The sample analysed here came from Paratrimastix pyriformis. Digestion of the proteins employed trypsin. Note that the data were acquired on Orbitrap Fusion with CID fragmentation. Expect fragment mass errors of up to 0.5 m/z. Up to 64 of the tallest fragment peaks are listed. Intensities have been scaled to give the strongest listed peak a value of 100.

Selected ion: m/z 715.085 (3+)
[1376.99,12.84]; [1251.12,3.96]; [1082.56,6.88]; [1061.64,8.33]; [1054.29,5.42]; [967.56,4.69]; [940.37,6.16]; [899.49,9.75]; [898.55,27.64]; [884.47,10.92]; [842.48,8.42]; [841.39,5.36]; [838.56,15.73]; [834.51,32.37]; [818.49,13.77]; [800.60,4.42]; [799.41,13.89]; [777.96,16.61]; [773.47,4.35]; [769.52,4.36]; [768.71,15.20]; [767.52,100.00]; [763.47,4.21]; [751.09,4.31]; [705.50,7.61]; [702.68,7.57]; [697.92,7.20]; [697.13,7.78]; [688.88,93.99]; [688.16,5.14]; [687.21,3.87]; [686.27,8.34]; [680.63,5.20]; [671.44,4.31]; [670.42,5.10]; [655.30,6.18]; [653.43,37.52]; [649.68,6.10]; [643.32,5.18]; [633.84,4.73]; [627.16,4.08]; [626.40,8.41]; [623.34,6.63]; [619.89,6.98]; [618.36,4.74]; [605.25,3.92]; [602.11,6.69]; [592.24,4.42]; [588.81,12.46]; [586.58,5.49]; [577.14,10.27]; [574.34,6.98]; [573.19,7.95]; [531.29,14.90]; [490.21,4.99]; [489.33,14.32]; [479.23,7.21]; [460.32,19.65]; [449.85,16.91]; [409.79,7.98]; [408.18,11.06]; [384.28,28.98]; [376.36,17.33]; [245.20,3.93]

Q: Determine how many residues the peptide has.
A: Its length is 17 residues.

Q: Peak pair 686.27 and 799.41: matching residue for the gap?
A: With a residue mass of 113.08, leucine or isoleucine (L/I) matches the gap of 113.14.

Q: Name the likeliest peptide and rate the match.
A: (tmt)-LFPVIVYDEAPPILTAR (99%)

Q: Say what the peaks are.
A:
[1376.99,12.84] b10; [1251.12,3.96] ?; [1082.56,6.88] y10; [1061.64,8.33] b7; [1054.29,5.42] ?; [967.56,4.69] y9; [940.37,6.16] ?; [899.49,9.75] b6 M+1; [898.55,27.64] b6; [884.47,10.92] ?; [842.48,8.42] b13^2; [841.39,5.36] ?; [838.56,15.73] y8; [834.51,32.37] ?; [818.49,13.77] y15-18^2; [800.60,4.42] b5 M+1; [799.41,13.89] b5; [777.96,16.61] ?; [773.47,4.35] ?; [769.52,4.36] ?; [768.71,15.20] y7 M+1; [767.52,100.00] y7; [763.47,4.21] ?; [751.09,4.31] ?; [705.50,7.61] ?; [702.68,7.57] ?; [697.92,7.20] ?; [697.13,7.78] ?; [688.88,93.99] b10^2; [688.16,5.14] ?; [687.21,3.87] b4 M+1; [686.27,8.34] b4; [680.63,5.20] ?; [671.44,4.31] ?; [670.42,5.10] y6; [655.30,6.18] ?; [653.43,37.52] b9^2; [649.68,6.10] ?; [643.32,5.18] ?; [633.84,4.73] ?; [627.16,4.08] ?; [626.40,8.41] ?; [623.34,6.63] y11^2; [619.89,6.98] ?; [618.36,4.74] ?; [605.25,3.92] ?; [602.11,6.69] ?; [592.24,4.42] ?; [588.81,12.46] b8^2; [586.58,5.49] ?; [577.14,10.27] ?; [574.34,6.98] ?; [573.19,7.95] ?; [531.29,14.90] ?; [490.21,4.99] ?; [489.33,14.32] ?; [479.23,7.21] ?; [460.32,19.65] y4; [449.85,16.91] b6^2; [409.79,7.98] ?; [408.18,11.06] ?; [384.28,28.98] y7^2; [376.36,17.33] ?; [245.20,3.93] ?

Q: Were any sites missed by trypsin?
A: No missed sites.

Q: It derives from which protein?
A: IPT/TIG domain-containing protein (PAPYR_12916, A0ABQ8U692), residues 569 to 585; it is shared, with other genes numbering 1.